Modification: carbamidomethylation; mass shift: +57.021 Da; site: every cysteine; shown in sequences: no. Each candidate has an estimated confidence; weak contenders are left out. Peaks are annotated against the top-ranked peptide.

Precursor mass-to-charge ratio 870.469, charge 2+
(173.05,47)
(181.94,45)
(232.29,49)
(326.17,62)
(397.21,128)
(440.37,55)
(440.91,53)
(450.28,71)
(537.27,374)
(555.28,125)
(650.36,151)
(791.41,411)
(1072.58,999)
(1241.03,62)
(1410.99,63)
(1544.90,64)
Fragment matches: [(326.17, "b3"), (397.21, "b4"), (450.28, "y3"), (537.27, "b6-H2O"), (555.28, "b6"), (650.36, "b7-H2O"), (791.41, "y6"), (1072.58, "y9")]
Call: [Gln->pyro-Glu]-QTLAGTLPAIPEDFRK 0.90
PTMs: cyclisation to pyroglutamate on the N-terminus | Chemical formula: C79H126N20O24 | Bond coverage: 6 of 15 | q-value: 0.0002 | Protein: Aminopeptidase N (SAMN05444388_11055, A0A1M5SNZ2) | Location: 512-527 | Residues the ladder does not order: Q1-L3, G5-T6, P8-I10, P11-D13, F14-K16

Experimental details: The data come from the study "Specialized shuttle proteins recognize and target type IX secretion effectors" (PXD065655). This one is from Flavobacterium johnsoniae. Proteolysis was carried out with trypsin. Source instrument: Q Exactive Plus. These are deconvoluted peaks, so an ion of higher charge, the precursor included, can appear at its 1+ m/z.